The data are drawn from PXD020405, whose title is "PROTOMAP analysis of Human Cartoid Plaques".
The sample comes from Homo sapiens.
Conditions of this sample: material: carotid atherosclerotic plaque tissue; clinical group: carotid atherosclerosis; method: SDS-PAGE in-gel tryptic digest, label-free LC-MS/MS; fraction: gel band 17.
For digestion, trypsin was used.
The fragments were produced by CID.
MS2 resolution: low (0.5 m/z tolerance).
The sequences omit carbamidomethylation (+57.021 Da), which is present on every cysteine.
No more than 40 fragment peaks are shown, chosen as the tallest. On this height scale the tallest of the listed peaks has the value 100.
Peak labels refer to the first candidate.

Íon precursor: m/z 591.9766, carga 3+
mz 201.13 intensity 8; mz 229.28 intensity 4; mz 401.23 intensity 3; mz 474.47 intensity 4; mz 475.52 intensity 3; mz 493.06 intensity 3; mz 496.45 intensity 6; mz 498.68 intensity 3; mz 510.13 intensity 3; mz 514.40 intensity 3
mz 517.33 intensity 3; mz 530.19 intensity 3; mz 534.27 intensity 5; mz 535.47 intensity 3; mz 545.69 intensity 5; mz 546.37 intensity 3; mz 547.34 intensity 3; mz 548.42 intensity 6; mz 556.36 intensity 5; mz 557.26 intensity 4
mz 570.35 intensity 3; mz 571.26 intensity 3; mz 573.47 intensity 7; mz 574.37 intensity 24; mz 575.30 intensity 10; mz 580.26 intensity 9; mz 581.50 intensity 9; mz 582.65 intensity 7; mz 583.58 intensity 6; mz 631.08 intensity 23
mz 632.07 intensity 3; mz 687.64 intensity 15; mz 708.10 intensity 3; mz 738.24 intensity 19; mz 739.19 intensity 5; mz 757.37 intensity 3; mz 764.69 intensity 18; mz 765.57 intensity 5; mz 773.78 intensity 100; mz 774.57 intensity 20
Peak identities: y4 (474.47); y11++ (631.08); y13++ +TI (738.24); y14++ +A (773.78); b2 +DI (229.28); b4 +AT (401.23); b5 +I (514.40); b5-H2O (496.45); a2 or b4++ (201.13); y6 or y12++ (687.64)
Rank 1: DIATIVADKCVNPETK
Confidence in the match: confident, 99%
Other candidates: none found
Mods: only the fixed ones; Molecular formula: C75H128N20O27S; Theoretical neutral mass: 1772.8979 Da; Precursor mass error: +5.7 ppm; Intensity explained: 50%; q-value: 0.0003; Source protein: Ribosome maturation protein SBDS (SBDS, Q9Y3A5); Observed mass: 1772.908 Da; Order taken from the database: D1-I2, V6-N12, P13-K16